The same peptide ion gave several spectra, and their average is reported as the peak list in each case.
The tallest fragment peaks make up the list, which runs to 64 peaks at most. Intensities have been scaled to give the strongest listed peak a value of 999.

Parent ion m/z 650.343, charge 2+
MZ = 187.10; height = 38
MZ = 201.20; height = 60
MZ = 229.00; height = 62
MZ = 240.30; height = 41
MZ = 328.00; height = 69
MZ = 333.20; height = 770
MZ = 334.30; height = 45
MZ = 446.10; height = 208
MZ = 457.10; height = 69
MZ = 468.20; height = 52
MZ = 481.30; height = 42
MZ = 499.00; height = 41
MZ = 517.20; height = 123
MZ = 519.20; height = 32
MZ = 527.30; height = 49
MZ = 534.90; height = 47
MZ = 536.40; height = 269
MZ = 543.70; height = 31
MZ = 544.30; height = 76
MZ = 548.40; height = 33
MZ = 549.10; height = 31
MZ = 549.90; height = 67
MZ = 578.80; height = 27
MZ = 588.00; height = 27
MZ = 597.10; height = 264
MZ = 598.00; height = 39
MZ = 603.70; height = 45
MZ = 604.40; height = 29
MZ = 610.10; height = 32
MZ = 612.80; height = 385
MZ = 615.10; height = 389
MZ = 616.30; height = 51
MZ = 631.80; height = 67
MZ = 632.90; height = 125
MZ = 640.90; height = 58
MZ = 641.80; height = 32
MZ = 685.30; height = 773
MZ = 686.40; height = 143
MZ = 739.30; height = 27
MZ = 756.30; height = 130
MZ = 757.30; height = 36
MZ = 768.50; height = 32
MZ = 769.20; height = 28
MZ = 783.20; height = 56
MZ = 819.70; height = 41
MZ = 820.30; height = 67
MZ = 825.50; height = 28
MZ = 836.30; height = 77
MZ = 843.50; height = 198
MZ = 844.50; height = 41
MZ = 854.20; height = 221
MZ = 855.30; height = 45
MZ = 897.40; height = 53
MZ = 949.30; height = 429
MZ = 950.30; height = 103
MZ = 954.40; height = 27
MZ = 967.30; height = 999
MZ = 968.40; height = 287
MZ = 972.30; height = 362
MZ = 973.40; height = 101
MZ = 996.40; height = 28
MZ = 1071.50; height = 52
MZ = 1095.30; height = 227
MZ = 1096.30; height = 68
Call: DLVESAPAALKEG
Estimated probability: 99%
Other contenders: none close
PTMs: none
From protein: Large ribosomal subunit protein bL12 (rplL, P0A7K2)
Residues: 86-98
Order not fixed by the main ion series: D1-L2, P7-A8
Peaks accounted for: 333.20 y3, 446.10 y4, 517.20 y5, 685.30 y7, 756.30 y8, 843.50 y9, 972.30 y10, 1071.50 y11, 536.40 y11++, 229.00 b2, 328.00 b3, 457.10 b4, 544.30 b5, 615.10 b6, 783.20 b8, 854.20 b9, 967.30 b10, 1095.30 b11, 612.80 b12++, 739.30 y8-NH3, 954.40 y10-H2O, 597.10 b6-H2O, 836.30 b9-H2O, 949.30 b10-H2O, 598.00 b6-H2O 13C, 686.40 y7 13C, 757.30 y8 13C, 844.50 y9 13C, 855.30 b9 13C, 950.30 b10-H2O 13C, 968.40 b10 13C, 973.40 y10 13C, 1096.30 b11 13C

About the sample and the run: Sampled organism(s): Escherichia coli. Fragmentation was done with CID. Fragment tolerance: 0.5 m/z.